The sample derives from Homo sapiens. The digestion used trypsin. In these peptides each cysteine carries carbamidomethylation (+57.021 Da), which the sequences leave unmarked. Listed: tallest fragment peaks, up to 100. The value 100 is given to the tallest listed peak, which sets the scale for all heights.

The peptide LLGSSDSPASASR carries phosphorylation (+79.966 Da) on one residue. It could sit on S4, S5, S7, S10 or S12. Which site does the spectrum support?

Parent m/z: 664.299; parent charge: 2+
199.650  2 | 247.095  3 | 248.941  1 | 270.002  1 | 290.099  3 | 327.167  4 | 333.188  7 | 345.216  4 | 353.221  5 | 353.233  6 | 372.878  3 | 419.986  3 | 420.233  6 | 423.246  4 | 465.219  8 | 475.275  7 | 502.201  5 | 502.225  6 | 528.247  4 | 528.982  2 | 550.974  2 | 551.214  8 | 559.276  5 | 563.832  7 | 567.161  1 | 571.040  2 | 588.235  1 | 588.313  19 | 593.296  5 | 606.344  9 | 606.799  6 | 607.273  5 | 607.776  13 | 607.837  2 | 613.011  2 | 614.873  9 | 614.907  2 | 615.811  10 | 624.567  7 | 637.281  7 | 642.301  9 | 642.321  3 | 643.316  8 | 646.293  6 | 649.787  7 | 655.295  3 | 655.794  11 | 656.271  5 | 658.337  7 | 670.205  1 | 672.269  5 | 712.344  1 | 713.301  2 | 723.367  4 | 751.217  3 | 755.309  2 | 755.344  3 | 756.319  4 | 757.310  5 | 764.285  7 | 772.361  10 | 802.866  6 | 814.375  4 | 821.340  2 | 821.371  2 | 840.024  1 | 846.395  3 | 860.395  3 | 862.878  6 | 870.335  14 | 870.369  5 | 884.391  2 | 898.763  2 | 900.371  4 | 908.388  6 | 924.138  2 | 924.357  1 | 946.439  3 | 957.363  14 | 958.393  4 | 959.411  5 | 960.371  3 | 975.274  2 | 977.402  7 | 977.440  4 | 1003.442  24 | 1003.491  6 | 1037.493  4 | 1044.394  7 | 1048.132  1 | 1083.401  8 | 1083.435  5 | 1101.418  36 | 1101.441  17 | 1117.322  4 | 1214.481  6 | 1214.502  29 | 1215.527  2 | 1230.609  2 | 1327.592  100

site: S7 | peptide: LLGSSDS(ph)PASASR. Ion evidence (y(7) at 755.309 and y(8) at 870.335) fits S7, not S5. Judged by y(7) at 755.309, y(8) at 870.335 and y(9) at 957.363, the fit is to S7 and not to S4. The ions y(6) at 588.313 and b(9) at 908.388 fit S7 and not S10.

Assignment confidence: very high, 99%
Annotated peaks:
ion	m/z
int(SSD)	290.099
int(PASA)	327.167
y(3)	333.188
b(4)-H2O	353.221
y(11)-H3PO4++	502.225
y(11)++	551.214
y(6)	588.313
b(7)-H3PO4	642.301
precursor-H2O++	655.295
y(7)	755.309
y(8)-H3PO4	772.361
y(8)	870.335
b(9)	908.388
y(9)	957.363
b(10)-H2O	977.402
y(11)-H3PO4	1003.442
y(10)	1044.394
y(11)-H2O	1083.401
y(11)	1101.418
y(12)	1214.502
precursor	1327.592